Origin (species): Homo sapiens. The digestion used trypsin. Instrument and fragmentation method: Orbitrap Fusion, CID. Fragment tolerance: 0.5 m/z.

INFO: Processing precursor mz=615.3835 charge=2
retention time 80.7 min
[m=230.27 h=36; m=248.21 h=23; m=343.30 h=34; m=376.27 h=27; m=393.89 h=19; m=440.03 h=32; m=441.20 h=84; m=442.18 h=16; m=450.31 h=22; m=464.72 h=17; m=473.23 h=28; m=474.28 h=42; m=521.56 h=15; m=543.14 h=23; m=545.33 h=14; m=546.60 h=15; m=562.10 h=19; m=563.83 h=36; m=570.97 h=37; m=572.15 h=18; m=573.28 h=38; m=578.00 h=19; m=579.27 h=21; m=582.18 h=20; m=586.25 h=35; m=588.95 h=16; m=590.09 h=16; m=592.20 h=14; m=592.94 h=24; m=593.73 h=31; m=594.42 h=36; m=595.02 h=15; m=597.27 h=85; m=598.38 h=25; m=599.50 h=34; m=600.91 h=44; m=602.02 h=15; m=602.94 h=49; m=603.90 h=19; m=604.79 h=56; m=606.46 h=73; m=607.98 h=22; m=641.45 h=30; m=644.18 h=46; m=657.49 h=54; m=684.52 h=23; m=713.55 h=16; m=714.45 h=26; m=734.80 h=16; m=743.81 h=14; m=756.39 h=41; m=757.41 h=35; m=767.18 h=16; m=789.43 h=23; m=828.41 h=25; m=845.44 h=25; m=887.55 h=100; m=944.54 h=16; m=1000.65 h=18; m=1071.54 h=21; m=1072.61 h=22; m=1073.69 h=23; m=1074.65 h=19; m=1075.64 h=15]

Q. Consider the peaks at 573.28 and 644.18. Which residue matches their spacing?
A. Gap: 70.90 | Match: alanine (A) | Residue mass: 71.04

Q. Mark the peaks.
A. 343.30 (b1); 473.23 (y4); 474.28 (b2); 545.33 (a3); 573.28 (b3); 586.25 (y5); 606.46 (prec-H2O^2+); 644.18 (b4); 657.49 (y6); 756.39 (y7); 828.41 (b6); 887.55 (y8)

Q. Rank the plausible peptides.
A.
- (+229.16)-LMVALAK(+42.01)GR (very high, 99%)

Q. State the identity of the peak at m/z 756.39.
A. The peak at m/z 756.39 is y7: the last 7 residues (VALAKGR), charge 1+.

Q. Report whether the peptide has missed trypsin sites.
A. Count: 0.

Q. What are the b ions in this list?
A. b1, b2, b3, b4 and b6.